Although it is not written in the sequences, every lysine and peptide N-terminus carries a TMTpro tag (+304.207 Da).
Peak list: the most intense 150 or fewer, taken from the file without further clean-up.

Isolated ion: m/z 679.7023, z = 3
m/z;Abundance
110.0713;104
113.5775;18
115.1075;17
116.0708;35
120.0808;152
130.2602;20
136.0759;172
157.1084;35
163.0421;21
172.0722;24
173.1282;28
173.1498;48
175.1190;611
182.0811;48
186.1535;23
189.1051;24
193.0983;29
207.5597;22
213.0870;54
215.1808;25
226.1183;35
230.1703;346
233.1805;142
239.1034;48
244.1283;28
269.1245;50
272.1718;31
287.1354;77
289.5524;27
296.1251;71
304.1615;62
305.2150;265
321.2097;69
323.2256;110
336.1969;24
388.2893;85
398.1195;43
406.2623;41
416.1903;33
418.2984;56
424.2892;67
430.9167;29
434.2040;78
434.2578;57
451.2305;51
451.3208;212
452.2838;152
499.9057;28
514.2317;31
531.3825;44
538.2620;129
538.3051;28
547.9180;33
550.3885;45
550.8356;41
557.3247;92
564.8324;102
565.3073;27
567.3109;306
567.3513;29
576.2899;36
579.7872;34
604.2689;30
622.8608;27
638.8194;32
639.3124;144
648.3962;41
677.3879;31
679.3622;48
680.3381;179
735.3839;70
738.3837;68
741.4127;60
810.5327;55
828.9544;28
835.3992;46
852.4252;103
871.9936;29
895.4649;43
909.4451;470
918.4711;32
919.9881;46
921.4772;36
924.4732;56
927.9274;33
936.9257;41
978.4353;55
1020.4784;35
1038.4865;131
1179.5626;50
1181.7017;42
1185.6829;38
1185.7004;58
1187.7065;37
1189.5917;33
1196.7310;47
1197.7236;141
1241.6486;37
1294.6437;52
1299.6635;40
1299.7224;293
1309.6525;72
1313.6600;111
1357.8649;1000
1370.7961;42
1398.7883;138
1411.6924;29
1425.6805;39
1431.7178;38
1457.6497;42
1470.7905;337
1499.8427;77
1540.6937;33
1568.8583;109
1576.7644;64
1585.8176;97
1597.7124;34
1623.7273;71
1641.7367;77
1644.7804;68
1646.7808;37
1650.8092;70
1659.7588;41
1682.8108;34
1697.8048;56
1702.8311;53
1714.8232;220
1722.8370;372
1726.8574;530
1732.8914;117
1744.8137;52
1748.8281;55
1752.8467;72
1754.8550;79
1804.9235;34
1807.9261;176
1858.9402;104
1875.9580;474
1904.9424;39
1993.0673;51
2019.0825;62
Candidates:
  FDKEGNVTSFER, probability 0.99
Modified residues: only the fixed ones
Chemical formula: C78[13C]14H143N19[15N]4O28
Calculated monoisotopic mass: 2036.0824 Da
Error: +1.3 ppm
Bond coverage: 11 of 11
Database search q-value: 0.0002
Source protein: Magnesium transporter MRS2 homolog, mitochondrial (Mrs2, Q5NCE8)
Protein positions: 82-93
Protein's organism: Mus musculus
Precursor neutral mass: 2036.085 Da
Stretches of unproven order: none
Interpreted peaks: 175.1190 is y1 | 304.1615 is y2 | 451.2305 is y3 | 226.1183 is y3(2+) | 538.2620 is y4 | 639.3124 is y5 | 738.3837 is y6 | 852.4252 is y7 | 909.4451 is y8 | 1038.4865 is y9 | 1470.7905 is y10 | 1585.8176 is y11 | 452.2838 is b1 | 567.3109 is b2 | 564.8324 is b4(2+) | 1185.6829 is b5 | 1299.7224 is b6 | 1398.7883 is b7 | 1499.8427 is b8 | 157.1084 is y1-H2O | 287.1354 is y2-NH3 | 434.2040 is y3-NH3 | 835.3992 is y7-NH3 | 1020.4784 is y9-H2O | 741.4127 is b8-H2O(2+) | 1568.8583 is b9-H2O | 424.2892 is a1 | 1370.7961 is a7 | 120.0808 is imm F | 305.2150 is intact tag

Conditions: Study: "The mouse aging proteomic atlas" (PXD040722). Species sampled: Mus musculus. Sample conditions: strain: C57BL/6J; genotype: wild type; mixed in run: ages 6, 15, 24 and 30 months. The proteins underwent trypsin digestion. The instrument was Orbitrap Fusion Lumos.